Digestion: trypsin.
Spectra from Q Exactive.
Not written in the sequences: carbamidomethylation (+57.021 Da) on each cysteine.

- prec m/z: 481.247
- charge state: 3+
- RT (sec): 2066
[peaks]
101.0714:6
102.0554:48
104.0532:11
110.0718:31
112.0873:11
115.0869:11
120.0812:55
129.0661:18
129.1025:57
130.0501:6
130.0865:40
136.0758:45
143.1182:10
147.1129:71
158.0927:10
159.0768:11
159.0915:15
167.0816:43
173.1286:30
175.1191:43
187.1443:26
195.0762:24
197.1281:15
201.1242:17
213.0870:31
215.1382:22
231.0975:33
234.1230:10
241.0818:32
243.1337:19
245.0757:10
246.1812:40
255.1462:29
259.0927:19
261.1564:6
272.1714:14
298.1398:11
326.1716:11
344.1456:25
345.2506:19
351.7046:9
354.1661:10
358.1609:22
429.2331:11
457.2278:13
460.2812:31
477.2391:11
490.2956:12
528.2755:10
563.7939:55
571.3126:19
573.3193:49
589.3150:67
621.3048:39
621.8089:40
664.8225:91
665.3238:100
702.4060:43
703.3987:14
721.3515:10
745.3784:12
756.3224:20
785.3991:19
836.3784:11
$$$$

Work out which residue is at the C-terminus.
Residue: arginine (R).

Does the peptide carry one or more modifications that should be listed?
Negative.

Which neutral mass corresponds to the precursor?
Computed: 1440.719 Da. Method: (m/z − 1.00728) × 3.

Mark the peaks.
175.1191 = y1+, 272.1714 = y2+, 573.3193 = y5+, 785.3991 = y7+, 528.2755 = y9++, 563.7939 = y10++, 621.3048 = y11++, 664.8225 = y12++, 201.1242 = b2+, 158.0927 = y1-NH3+, 255.1462 = y2-NH3+, 298.1398 = b3-H2O+, 173.1286 = a2+, 326.1716 = int. PDI, 104.0532 = M immonium, 112.0873 = R-NH3 immonium, 621.8089 = y11++ M+1, 665.3238 = y12++ M+1

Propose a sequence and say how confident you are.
{"ISDANRPDIGMPR": "almost certain"}

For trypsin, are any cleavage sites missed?
Zero missed sites.

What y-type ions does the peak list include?
y1, y2, y5, y7, y9, y10, y11 and y12.

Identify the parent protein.
AMP-dependent synthetase/ligase domain-containing protein (PANT1444_LOCUS4077, A0A7S0E5H2), residues 116 to 128; it is shared, with other genes numbering 1.